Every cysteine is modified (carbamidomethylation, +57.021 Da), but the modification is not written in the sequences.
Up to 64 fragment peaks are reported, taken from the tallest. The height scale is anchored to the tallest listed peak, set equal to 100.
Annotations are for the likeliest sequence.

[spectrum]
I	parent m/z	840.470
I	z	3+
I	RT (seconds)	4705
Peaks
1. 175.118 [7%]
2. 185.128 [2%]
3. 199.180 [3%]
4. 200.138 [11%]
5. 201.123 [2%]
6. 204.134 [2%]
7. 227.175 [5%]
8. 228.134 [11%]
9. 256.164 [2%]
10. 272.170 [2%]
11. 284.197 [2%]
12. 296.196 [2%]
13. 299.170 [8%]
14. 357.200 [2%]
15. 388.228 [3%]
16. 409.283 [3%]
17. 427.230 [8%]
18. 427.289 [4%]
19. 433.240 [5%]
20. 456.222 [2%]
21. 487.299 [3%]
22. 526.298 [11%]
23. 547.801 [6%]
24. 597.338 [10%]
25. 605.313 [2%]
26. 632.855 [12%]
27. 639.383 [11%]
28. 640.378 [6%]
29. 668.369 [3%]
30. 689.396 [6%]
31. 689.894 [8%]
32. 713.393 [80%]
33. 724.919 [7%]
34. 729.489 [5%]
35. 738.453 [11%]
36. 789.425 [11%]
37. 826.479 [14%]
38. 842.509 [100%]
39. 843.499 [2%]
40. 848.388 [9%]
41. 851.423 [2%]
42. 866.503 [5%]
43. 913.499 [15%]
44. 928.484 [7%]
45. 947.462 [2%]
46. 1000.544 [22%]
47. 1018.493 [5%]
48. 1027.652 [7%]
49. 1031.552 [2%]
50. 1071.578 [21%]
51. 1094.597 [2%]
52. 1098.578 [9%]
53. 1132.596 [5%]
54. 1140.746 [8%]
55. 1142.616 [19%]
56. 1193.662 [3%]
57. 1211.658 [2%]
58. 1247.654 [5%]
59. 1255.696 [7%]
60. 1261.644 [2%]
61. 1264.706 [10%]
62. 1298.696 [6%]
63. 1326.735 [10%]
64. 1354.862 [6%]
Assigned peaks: 175.118 y1; 185.128 int(IA); 200.138 a2; 201.123 int(SL); 228.134 b2; 256.164 int(AIA); 284.197 int(VAI); 299.170 b3; 357.200 y6++; 388.228 y3; 427.230 b4; 456.222 int(VQNN); 487.299 y4; 526.298 b5; 639.383 b6; 713.393 y6; 738.453 b7; 826.479 y7; 866.503 b8; 913.499 y8; 1000.544 y9; 1071.578 y10; 1094.597 b10; 1142.616 y11; 1193.662 b11; 1255.696 y12; 1264.706 b12; 1326.735 y13
Proposed peptide: NIAQVLVQNNVAIAASSLPEVVNR
How sure: firm
Elemental formula: C109H187N33O35 | Bond coverage: 19 of 23 | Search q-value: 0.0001 | Organism: Synechocystis sp. | Neutral mass: 2518.388 Da | Residues the ladder does not order: N1-I2, P19-E20, V22-N23

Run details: This sample is of Synechocystis sp. PCC 6803 substr. GT-S origin. Recorded for this sample: treatment: BS3 chemical cross-linking. The proteins were cleaved with trypsin. Which instrument? Q Exactive HF.